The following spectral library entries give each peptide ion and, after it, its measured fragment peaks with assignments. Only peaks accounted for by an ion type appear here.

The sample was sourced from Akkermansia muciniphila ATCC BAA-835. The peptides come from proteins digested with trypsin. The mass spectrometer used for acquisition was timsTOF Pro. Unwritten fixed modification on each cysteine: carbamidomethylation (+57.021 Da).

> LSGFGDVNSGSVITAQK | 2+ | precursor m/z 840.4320
275.171 2 y2+
346.207 3 y3+
377.217 4 a4+
405.212 1 b4+
447.255 7 y4+
559.249 2 b6-H2O+
560.337 5 y5+
577.258 4 b6+
648.331 3 a7+
658.318 3 b7-H2O+
676.325 6 b7+
746.436 1 y7+
790.371 2 b8+
803.459 5 y8+
859.379 1 b9-H2O+
890.488 6 y9+
1004.533 10 y10+
1103.601 2 y11+
1258.624 2 y13-NH3+
1275.653 2 y13+
1422.712 4 y14+
1461.712 1 y15-H2O+
1479.738 11 y15+
1548.748 1 y16-H2O+
1566.774 6 y16+
1679.852 100 precursor+
Assignment confidence: 99%